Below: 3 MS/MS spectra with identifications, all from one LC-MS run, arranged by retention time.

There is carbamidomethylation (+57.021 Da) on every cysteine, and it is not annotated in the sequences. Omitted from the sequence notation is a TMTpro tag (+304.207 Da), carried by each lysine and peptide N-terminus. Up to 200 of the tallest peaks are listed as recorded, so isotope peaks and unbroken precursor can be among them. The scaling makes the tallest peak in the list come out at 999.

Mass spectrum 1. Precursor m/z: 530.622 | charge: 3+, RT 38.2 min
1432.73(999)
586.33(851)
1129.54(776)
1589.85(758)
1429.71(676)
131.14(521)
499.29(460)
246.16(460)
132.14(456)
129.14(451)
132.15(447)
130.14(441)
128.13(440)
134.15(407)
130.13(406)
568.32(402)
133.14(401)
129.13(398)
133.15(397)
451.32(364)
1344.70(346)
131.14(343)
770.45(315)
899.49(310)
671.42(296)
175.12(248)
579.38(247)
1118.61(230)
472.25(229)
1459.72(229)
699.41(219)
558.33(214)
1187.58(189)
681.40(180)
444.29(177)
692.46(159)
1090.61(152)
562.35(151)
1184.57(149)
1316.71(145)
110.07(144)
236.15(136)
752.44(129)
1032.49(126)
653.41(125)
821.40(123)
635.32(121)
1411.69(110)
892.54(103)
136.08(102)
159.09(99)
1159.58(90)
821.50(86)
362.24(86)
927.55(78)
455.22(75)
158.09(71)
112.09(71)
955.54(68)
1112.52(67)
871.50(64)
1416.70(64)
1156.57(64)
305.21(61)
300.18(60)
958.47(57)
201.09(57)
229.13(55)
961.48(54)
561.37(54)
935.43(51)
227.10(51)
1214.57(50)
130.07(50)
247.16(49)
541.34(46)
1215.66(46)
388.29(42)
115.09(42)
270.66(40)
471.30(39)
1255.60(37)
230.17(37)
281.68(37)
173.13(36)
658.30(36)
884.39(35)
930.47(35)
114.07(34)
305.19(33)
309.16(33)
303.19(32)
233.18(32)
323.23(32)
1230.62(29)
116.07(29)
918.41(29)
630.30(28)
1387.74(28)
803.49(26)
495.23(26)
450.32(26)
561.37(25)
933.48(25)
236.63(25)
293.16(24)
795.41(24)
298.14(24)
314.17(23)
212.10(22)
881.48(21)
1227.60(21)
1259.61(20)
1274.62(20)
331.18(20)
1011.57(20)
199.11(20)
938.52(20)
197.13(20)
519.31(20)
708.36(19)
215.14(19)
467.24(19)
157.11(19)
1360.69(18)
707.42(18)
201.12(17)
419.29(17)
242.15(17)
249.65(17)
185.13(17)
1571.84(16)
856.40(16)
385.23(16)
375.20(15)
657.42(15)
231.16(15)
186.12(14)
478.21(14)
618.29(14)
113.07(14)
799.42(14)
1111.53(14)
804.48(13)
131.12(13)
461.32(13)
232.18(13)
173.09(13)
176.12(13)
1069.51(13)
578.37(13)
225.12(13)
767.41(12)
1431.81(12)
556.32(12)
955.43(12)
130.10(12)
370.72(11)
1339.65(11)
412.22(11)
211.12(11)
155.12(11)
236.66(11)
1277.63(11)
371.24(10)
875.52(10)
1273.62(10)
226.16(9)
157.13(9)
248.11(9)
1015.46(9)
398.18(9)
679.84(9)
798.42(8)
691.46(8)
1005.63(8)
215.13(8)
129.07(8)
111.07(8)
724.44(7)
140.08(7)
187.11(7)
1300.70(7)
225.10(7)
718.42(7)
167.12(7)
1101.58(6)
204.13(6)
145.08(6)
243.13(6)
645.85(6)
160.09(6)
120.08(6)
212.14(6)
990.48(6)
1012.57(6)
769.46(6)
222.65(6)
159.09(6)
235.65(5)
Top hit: RPPNWYPEAR [0.99]
Mods: only the fixed ones; Calculated mass: 1588.8435 Da; Explained intensity: 51%; Bonds covered: 9 of 9
Peaks accounted for:
- 112.09: imm R-NH3
- 128.13: tag reporter
- 129.13: tag reporter
- 129.14: tag reporter
- 130.13: tag reporter
- 130.14: tag reporter
- 131.14: tag reporter
- 131.14: tag reporter
- 132.14: tag reporter
- 132.15: tag reporter
- 133.14: tag reporter
- 133.15: tag reporter
- 134.15: tag reporter
- 136.08: imm Y
- 157.11: y1-H2O
- 158.09: y1-NH3
- 159.09: imm W
- 160.09: imm W+i
- 175.12: y1
- 176.12: y1+i
- 229.13: y2-NH3
- 231.16: b1²⁺
- 236.63: y4²⁺
- 246.16: y2
- 247.16: y2+i
- 298.14: PEA internal
- 305.21: tag ion
- 309.16: y5-H2O²⁺
- 375.20: y3
- 398.18: PNW internal
- 455.22: y4-NH3
- 461.32: b1
- 472.25: y4
- 495.23: PPNW internal
- 541.34: b2-NH3
- 618.29: y5-NH3
- 635.32: y5
- 658.30: PPNWY internal
- 752.44: b4-NH3
- 769.46: b4
- 821.40: y6
- 918.41: y7-NH3
- 927.55: a5
- 935.43: y7
- 938.52: b5-NH3
- 955.54: b5
- 1015.46: y8-NH3
- 1032.49: y8
- 1090.61: a6
- 1101.58: b6-NH3
- 1111.53: y9-H2O
- 1112.52: y9-NH3
- 1118.61: b6
- 1129.54: y9
- 1215.66: b7
- 1316.71: a8
- 1344.70: b8
- 1589.85: precursor

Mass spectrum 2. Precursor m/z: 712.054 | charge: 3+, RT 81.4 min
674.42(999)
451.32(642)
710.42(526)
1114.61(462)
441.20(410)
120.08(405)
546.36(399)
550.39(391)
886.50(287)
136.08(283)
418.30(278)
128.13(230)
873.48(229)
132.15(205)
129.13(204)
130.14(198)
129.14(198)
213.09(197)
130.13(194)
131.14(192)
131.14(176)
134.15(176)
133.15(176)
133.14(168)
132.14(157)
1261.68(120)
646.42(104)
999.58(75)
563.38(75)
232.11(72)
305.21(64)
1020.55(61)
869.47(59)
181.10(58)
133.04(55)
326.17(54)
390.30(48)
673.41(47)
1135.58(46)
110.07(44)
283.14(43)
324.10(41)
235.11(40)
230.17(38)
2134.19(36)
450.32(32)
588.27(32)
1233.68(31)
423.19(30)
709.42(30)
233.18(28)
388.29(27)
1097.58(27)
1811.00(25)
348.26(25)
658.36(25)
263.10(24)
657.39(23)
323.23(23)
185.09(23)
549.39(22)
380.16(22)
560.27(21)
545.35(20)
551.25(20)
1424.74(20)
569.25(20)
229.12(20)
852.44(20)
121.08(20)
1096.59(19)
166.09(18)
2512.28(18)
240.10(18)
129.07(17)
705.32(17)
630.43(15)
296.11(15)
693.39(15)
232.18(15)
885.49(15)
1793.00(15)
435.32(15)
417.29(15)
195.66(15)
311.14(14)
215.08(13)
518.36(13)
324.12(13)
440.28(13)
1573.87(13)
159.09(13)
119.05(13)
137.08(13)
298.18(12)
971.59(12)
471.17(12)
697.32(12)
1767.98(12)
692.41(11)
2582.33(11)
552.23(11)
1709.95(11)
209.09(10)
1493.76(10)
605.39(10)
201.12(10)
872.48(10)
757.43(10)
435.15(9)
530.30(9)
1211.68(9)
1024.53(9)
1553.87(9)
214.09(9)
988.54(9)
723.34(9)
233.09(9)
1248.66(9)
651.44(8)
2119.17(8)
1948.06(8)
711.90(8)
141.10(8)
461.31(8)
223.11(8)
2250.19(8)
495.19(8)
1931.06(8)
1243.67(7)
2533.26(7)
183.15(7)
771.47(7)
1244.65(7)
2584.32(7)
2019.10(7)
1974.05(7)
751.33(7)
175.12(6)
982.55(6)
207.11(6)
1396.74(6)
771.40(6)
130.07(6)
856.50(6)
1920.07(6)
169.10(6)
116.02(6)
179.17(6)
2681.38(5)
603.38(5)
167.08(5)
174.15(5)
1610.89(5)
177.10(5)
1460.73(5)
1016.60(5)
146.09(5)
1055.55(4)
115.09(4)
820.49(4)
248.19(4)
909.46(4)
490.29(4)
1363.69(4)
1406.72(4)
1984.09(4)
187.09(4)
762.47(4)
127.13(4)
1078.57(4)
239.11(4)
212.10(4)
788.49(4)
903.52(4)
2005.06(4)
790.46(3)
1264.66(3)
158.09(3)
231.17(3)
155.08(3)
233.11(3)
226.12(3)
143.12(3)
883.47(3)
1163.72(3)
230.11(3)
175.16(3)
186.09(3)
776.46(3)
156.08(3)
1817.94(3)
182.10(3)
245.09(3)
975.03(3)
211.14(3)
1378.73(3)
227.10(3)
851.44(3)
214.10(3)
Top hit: IQQPDLDFYCVK [0.99]
Mods: only the fixed ones; Calculated mass: 2133.1426 Da; Explained intensity: 85%; Bonds covered: 11 of 11
Peaks accounted for:
- 120.08: imm F
- 121.08: imm F+i
- 127.13: tag reporter
- 128.13: tag reporter
- 129.13: tag reporter
- 129.14: tag reporter
- 130.13: tag reporter
- 130.14: tag reporter
- 131.14: tag reporter
- 131.14: tag reporter
- 132.14: tag reporter
- 132.15: tag reporter
- 133.04: imm C(cam)
- 133.14: tag reporter
- 133.15: tag reporter
- 134.15: tag reporter
- 136.08: imm Y
- 137.08: imm Y+i
- 185.09: PD-CO internal
- 201.12: DL-CO internal
- 213.09: PD internal
- 214.09: PD internal+i
- 226.12: QP internal
- 229.12: DL internal
- 235.11: DF-CO internal
- 263.10: DF internal
- 283.14: FY-CO internal
- 296.11: YC-CO internal
- 305.21: tag ion
- 311.14: FY internal
- 324.10: YC internal
- 326.17: PDL internal
- 390.30: a1
- 418.30: b1
- 441.20: PDLD internal
- 451.32: y1
- 471.17: FYC internal
- 518.36: a2
- 546.36: b2
- 550.39: y2
- 588.27: PDLDF internal
- 646.42: a3
- 657.39: b3-NH3
- 674.42: b3
- 692.41: y3-H2O
- 693.39: y3-NH3
- 710.42: y3
- 751.33: PDLDFY internal
- 771.47: b4
- 869.47: b5-NH3
- 873.48: y4
- 886.50: b5
- 971.59: a6
- 982.55: b6-NH3
- 999.58: b6
- 1020.55: y5
- 1096.59: b7-H2O
- 1097.58: b7-NH3
- 1114.61: b7
- 1135.58: y6
- 1233.68: a8
- 1243.67: b8-H2O
- 1244.65: b8-NH3
- 1248.66: y7
- 1261.68: b8
- 1363.69: y8
- 1396.74: a9
- 1406.72: b9-H2O
- 1424.74: b9
- 1460.73: y9

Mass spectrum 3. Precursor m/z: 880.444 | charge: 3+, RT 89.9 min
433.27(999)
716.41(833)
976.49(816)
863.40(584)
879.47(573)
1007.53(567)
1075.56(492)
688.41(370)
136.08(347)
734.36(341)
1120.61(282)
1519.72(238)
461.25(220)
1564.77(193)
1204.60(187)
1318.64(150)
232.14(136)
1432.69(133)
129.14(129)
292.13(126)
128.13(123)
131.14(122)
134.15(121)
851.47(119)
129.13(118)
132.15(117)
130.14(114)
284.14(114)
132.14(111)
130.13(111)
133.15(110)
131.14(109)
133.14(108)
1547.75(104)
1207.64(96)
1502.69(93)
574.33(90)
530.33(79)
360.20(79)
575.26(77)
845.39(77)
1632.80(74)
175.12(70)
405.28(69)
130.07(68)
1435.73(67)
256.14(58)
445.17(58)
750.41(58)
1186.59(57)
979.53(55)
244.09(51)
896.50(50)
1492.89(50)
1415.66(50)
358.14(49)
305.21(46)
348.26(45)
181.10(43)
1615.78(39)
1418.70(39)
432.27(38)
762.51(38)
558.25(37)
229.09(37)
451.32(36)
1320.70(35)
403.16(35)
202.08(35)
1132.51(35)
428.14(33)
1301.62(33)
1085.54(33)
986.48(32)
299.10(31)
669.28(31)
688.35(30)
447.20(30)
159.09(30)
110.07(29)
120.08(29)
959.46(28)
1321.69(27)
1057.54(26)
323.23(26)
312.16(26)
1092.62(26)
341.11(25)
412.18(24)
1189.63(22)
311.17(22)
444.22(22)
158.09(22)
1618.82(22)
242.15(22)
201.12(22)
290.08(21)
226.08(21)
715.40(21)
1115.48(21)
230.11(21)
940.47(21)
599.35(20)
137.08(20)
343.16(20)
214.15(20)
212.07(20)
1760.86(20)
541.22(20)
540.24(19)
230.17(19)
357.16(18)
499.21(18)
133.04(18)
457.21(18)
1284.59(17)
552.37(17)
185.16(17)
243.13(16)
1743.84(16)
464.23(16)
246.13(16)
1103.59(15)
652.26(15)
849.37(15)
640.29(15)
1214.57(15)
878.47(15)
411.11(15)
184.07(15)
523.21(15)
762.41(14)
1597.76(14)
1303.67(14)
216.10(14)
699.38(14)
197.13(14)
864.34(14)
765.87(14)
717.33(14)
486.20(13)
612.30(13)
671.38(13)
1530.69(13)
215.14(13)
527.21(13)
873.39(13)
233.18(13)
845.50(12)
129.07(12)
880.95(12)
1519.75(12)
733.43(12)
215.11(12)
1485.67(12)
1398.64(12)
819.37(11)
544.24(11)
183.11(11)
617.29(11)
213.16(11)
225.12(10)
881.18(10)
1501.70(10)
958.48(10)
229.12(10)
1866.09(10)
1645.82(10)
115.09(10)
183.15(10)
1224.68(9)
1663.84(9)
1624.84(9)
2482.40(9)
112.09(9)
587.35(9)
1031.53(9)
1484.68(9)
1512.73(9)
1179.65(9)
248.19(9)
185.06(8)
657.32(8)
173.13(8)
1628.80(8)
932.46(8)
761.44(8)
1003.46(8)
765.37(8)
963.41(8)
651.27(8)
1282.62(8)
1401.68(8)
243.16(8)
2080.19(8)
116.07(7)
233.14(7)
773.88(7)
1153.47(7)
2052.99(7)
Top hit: QPWYQLSNNEVIECITQGR [0.99]
Mods: only the fixed ones; Calculated mass: 2638.3134 Da; Explained intensity: 82%; Bonds covered: 18 of 18
Peaks accounted for:
- 112.09: imm R-NH3
- 128.13: tag reporter
- 129.13: tag reporter
- 129.14: tag reporter
- 130.13: tag reporter
- 130.14: tag reporter
- 131.14: tag reporter
- 131.14: tag reporter
- 132.14: tag reporter
- 132.15: tag reporter
- 133.04: imm C(cam)
- 133.14: tag reporter
- 133.15: tag reporter
- 134.15: tag reporter
- 136.08: imm Y
- 137.08: imm Y+i
- 158.09: y1-NH3
- 159.09: imm W
- 173.13: LS-CO internal
- 175.12: y1
- 183.11: LS-H2O internal
- 184.07: SN-H2O internal
- 185.16: VI-CO internal
- 197.13: IT-H2O internal
- 201.12: LS internal
- 202.08: SN internal
- 213.16: VI internal
- 214.15: QL-CO internal
- 215.11: y2-NH3
- 215.14: IT internal
- 216.10: NE-CO internal
- 225.12: IE-H2O internal
- 226.08: NE-H2O internal
- 229.09: NN internal
- 229.12: EV internal
- 230.11: TQ internal
- 232.14: y2
- 233.14: y2+i
- 242.15: QL internal
- 243.13: IE internal
- 243.16: QL internal+i
- 244.09: NE internal
- 256.14: PW-CO internal
- 284.14: PW internal
- 290.08: EC internal
- 292.13: YQ internal
- 305.21: tag ion
- 343.16: NEV internal
- 358.14: NNE internal
- 360.20: y3
- 403.16: IEC internal
- 405.28: a1
- 433.27: b1
- 444.22: y4-NH3
- 445.17: SNNE internal
- 447.20: PWY internal
- 457.21: NNEV internal
- 461.25: y4
- 530.33: b2
- 574.33: y5
- 575.26: PWYQ internal
- 688.35: PWYQL internal
- 688.41: a3
- 699.38: b3-NH3
- 716.41: b3
- 717.33: y6-NH3
- 734.36: y6
- 845.39: y7-H2O
- 863.40: y7
- 958.48: y8-H2O
- 959.46: y8-NH3
- 976.49: y8
- 979.53: a5
- 1007.53: b5
- 1057.54: y9-H2O
- 1075.56: y9
- 1092.62: a6
- 1103.59: b6-NH3
- 1120.61: b6
- 1179.65: a7
- 1186.59: y10-H2O
- 1189.63: b7-H2O
- 1204.60: y10
- 1207.64: b7
- 1301.62: y11-NH3
- 1303.67: b8-H2O
- 1318.64: y11
- 1321.69: b8
- 1415.66: y12-NH3
- 1418.70: b9-NH3
- 1432.69: y12
- 1435.73: b9
- 1501.70: y13-H2O
- 1502.69: y13-NH3
- 1519.72: y13
- 1547.75: b10-NH3
- 1564.77: b10
- 1615.78: y14-NH3
- 1632.80: y14
- 1663.84: b11
- 1743.84: y15-NH3
- 1760.86: y15

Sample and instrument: Sample origin: Rattus norvegicus. Sample details: material: hippocampus; time: aged (70 weeks old at start); tmt mix: ethanol gavage and water gavage rats; fraction: 4. Cleaved with trypsin. Instrument | Q Exactive HF.